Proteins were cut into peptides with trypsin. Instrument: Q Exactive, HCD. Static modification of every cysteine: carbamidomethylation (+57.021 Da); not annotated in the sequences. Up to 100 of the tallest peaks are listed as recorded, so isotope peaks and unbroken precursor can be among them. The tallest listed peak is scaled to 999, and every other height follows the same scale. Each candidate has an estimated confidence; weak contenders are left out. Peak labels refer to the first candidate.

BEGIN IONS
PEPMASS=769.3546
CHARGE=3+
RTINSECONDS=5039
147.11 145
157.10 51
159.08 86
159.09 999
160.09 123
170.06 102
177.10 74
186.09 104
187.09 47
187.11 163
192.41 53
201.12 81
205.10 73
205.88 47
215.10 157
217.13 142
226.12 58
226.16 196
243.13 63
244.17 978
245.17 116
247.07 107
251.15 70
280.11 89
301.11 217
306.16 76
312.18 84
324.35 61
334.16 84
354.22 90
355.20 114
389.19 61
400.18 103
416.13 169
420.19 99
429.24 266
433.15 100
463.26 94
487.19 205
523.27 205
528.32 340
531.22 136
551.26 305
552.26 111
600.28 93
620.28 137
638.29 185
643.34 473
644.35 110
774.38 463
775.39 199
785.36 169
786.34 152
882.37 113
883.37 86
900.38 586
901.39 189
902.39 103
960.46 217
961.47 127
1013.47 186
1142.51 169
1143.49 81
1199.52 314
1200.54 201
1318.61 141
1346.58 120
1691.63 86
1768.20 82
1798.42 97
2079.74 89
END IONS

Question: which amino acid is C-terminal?
Lysine (K).

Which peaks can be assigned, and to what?
| m/z | ion |
|---|---|
| 147.11 | y_1 |
| 244.17 | y_2 |
| 429.24 | y_4 |
| 528.32 | y_5 |
| 643.34 | y_6 |
| 774.38 | y_7 |
| 960.46 | y_8 |
| 301.11 | b_3 |
| 551.26 | b_5 |
| 638.29 | b_6 |
| 785.36 | b_7 |
| 900.38 | b_8 |
| 1013.47 | b_9 |
| 1142.51 | b_10 |
| 1199.52 | b_11 |
| 1346.58 | b_12 |
| 226.16 | y_2-H2O |
| 354.22 | y_3-H2O |
| 355.20 | y_3-NH3 |
| 620.28 | b_6-H2O |
| 882.37 | b_8-H2O |
| 523.27 | a_5 |
| 1318.61 | a_12 |
| 157.10 | int. VG |
| 177.10 | int. GF-CO |
| 186.09 | int. GQ |
| 187.11 | int. DV-CO |
| 205.10 | int. GF |
| 215.10 | int. DV |
| 226.12 | int. QP |
| 243.13 | int. LE |
| 247.07 | int. MD |
| 306.16 | int. FW-CO |
| 334.16 | int. FW |
| 400.18 | int. DVGQ |
| 433.15 | int. WMD |
| 487.19 | int. HSFD |
| 159.09 | imm W |
| 160.09 | imm W isotope |
| 245.17 | y_2 isotope |
| 552.26 | b_5 isotope |
| 644.35 | y_6 isotope |
| 775.39 | y_7 isotope |
| 883.37 | b_8-H2O isotope |
| 901.39 | b_8 isotope |
| 902.39 | b_8 2nd isotope |
| 961.47 | y_8 isotope |
| 1200.54 | b_11 isotope |

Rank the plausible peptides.
DGQLHSFDLEGFWMDVGQPK
Est. probability: 99%
Other possibilities: none